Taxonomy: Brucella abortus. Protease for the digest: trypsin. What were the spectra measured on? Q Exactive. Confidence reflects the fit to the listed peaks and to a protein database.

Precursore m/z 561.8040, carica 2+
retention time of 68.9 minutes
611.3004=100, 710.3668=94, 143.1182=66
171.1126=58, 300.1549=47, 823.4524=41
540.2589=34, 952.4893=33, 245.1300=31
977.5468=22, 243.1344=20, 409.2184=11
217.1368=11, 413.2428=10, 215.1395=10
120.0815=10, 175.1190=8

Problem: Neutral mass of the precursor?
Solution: 1121.593 Da, from (m/z − 1.00728) × 2.

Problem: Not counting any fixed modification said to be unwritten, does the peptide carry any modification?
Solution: No.

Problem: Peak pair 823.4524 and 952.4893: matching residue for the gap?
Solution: The spacing comes out at 129.0369. That corresponds to glutamate (E), residue mass 129.0426.

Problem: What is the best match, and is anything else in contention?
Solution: GLELVAMFSR
Probability correct: 0.99

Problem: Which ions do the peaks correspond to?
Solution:
120.08: imm(F)
143.12: a2
171.11: b2
175.12: y1
215.14: internal LE-CO
243.13: internal LE
300.15: b3
409.22: y3
413.24: b4
540.26: y4
611.30: y5
710.37: y6
823.45: y7
952.49: y8

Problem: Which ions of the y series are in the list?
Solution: y1, y3, y4, y5, y6, y7 and y8.